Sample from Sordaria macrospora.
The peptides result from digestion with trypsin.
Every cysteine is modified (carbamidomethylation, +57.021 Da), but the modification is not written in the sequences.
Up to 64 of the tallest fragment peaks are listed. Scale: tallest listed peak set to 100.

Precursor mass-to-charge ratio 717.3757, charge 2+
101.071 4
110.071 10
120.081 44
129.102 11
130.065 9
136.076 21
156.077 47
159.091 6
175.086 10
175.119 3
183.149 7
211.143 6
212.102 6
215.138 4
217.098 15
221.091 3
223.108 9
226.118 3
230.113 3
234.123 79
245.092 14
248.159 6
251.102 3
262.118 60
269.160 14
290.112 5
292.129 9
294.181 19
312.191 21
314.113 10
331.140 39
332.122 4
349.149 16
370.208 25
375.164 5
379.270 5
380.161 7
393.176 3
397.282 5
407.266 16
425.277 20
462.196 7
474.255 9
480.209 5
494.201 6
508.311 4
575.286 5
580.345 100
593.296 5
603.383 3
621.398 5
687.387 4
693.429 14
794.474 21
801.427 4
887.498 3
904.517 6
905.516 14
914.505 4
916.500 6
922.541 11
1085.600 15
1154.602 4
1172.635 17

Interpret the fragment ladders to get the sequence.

Given a precursor m/z of 717.3757 and a charge of 2+, the neutral mass equals 1432.737 Da.

y series (read from the C-terminus; start 19.018, water plus a proton):
y1 156.077: +137.059 = H
y2 269.160: +113.083 = L/I
y3 370.208: +101.048 = T
y5 580.345: +210.137 = a mass that would fit L/I + P
y6 693.429: +113.084 = L/I
y7 794.474: +101.045 = T
y8 922.541: +128.067 = Q
y9 1085.600: +163.059 = Y
y10 1172.635: +87.035 = S
Delta (MH+ - last y): 261.11 = a mass that would fit F + N

The b ladder begins at 1.007 (a proton) and is read from the N-terminus:
b2 262.118: +261.111 = a mass that would fit F + N
b3 349.149: +87.031 = S

Result: [261.111 Da]SYQTL[210.137 Da]TLH, incomplete where a mass is shown. L is written for L/I.

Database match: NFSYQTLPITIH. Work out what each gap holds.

261.111 Da is NF, whose residues add up to 261.111.
210.137 Da is PI, whose residues add up to 210.137.
Total: 1432.735 Da calculated, 1432.737 Da from the precursor.

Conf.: 0.99
Ions assigned:
580.345 y5
234.123 a2
262.118 b2
156.077 y1
120.081 immonium F
331.140 b3-H2O
370.208 y3
794.474 y7
136.076 immonium Y
312.191 internal-TLP
425.277 internal-TLPI
294.181 internal-TLP-H2O
1172.635 y10
349.149 b3
1085.600 y9
245.092 b2-NH3
905.516 y8-NH3
693.429 y6
269.160 y2
922.541 y8
110.071 immonium H
292.129 internal-YQ
223.108 internal-SY-CO
183.149 internal-LP-CO
211.143 internal-LP
494.201 b4-H2O
212.102 internal-QT-H2O
904.517 y8-H2O
480.209 internal-SYQT
375.164 internal-YQT-H2O
332.122 b3-NH3
215.138 internal-TL
101.071 immonium Q
230.113 internal-QT
393.176 internal-YQT
251.102 internal-SY